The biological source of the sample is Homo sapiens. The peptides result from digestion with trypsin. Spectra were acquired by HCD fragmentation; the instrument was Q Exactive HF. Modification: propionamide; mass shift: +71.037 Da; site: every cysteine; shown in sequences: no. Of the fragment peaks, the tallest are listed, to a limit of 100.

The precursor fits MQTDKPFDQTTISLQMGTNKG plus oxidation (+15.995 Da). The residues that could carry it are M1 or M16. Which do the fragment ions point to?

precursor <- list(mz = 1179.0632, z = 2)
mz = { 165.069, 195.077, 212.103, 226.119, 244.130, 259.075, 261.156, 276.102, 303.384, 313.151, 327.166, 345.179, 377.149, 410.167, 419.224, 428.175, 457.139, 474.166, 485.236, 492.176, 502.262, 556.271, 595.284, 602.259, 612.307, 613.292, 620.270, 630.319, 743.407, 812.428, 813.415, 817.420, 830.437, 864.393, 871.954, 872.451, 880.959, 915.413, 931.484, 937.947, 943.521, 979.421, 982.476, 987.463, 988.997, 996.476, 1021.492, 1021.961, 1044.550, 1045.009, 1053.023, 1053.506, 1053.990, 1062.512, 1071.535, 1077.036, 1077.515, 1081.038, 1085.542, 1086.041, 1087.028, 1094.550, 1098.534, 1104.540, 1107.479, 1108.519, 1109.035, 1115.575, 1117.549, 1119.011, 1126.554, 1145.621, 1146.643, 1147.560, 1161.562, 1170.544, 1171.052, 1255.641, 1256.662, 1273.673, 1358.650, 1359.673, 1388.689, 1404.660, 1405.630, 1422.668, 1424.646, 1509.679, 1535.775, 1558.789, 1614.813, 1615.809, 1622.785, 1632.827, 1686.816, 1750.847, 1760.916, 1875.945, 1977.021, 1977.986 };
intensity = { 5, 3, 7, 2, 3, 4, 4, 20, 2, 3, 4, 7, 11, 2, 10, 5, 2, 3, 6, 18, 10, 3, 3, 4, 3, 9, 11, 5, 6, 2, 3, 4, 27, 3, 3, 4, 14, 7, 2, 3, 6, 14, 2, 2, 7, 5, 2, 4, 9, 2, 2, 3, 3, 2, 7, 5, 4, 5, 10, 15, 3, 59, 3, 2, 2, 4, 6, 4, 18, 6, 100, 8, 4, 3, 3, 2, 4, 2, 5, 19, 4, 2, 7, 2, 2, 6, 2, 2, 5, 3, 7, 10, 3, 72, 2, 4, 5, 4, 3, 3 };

Modified at M1: M[Oxidation]QTDKPFDQTTISLQMGTNKG. For b2 at 276.102, b4 at 492.176 and b8 at 979.421, M1 gives a match and placement on M16 gives none.

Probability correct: 99%
Annotation: 419.224: y4, 276.102: b2, 377.149: b3, 492.176: b4, 620.270: b5, 864.393: b7, 979.421: b8, 1107.479: b9, 1422.668: b12, 1509.679: b13, 1622.785: b14, 1750.847: b15, 982.476: y18-NH3++, 212.103: b2-CH4SO, 259.075: b2-NH3, 313.151: b3-CH4SO, 428.175: b4-CH4SO, 474.166: b4-H2O, 556.271: b5-CH4SO, 602.259: b5-H2O, 1404.660: b12-H2O, 1405.630: b12-NH3, 1170.544: p-NH3++, 1171.052: p-NH3++ iso1